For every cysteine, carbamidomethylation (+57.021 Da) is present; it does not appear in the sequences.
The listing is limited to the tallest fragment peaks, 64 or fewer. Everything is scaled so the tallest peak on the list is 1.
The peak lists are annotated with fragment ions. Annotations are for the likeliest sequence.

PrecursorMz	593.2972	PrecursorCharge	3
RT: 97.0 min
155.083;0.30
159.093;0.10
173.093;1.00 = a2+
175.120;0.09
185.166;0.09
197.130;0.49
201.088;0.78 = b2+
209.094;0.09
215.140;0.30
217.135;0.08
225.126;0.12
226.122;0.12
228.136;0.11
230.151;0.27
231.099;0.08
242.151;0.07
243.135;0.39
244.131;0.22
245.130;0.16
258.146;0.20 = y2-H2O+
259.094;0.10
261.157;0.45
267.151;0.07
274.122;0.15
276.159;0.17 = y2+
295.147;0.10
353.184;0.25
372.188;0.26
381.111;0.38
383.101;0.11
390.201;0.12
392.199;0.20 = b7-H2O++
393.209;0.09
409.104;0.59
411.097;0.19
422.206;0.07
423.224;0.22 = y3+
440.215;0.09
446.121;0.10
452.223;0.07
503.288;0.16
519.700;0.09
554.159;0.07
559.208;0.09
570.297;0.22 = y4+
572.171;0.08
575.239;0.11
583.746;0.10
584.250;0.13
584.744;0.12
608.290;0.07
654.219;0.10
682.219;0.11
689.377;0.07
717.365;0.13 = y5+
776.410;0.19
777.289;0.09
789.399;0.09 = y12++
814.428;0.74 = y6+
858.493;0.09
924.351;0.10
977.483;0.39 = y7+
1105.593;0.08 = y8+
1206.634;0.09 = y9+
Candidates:
  AELEETKYPFFFEK (confidence 0.99)
PTMs: none | Theoretical neutral mass: 1776.8611 Da | Precursor mass error: +4.9 ppm

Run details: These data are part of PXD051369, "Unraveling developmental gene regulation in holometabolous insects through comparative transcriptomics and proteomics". Sample: Bombyx mori. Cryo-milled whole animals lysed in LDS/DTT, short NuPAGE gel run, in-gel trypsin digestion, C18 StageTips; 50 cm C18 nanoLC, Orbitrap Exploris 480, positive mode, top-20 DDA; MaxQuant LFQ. Conditions of this sample: material: whole animal; time: egg, freshly laid (white); stage: egg. Digestion was done with trypsin. Acquisition: HCD on Orbitrap Exploris 480.